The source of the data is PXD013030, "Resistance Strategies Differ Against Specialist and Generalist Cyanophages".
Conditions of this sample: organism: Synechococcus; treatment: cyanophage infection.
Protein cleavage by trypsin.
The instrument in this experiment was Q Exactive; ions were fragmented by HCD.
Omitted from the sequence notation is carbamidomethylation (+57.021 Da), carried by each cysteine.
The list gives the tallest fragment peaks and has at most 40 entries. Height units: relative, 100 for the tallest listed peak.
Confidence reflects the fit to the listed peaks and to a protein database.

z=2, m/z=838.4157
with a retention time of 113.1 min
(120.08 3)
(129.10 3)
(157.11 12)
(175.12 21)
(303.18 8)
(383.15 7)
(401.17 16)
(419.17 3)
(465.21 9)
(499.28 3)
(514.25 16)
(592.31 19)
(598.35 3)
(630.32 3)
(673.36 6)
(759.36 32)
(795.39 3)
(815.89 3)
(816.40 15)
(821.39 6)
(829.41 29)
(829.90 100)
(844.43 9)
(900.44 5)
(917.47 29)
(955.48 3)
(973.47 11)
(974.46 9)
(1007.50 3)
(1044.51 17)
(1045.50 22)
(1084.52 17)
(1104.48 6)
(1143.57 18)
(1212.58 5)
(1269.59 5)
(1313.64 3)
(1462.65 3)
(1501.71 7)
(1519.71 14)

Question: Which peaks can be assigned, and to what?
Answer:
y1-18	157.11
y1	175.12
b4	499.28
y5	592.31
b5	630.32
b6	759.36
precursor-18^2+	829.41
precursor-17^2+	829.90
y8-17	900.44
y8	917.47
b8	955.48
b9	1084.52
b10	1212.58
b11	1313.64
b13	1501.71
y13	1519.71

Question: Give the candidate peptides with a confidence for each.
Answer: RGWVMEPVEQTTSR (99%)

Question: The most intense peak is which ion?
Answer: It is precursor-17^2+ at m/z 829.90: the whole peptide after loss of ammonia.

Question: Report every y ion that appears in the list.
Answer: y1, y5, y8 and y13.

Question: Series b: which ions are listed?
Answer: b4, b5, b6, b8, b9, b10, b11 and b13.

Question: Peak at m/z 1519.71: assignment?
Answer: The ion at m/z 1519.71 is y13, corresponding to the last 13 residues (GWVMEPVEQTTSR), charge 1+.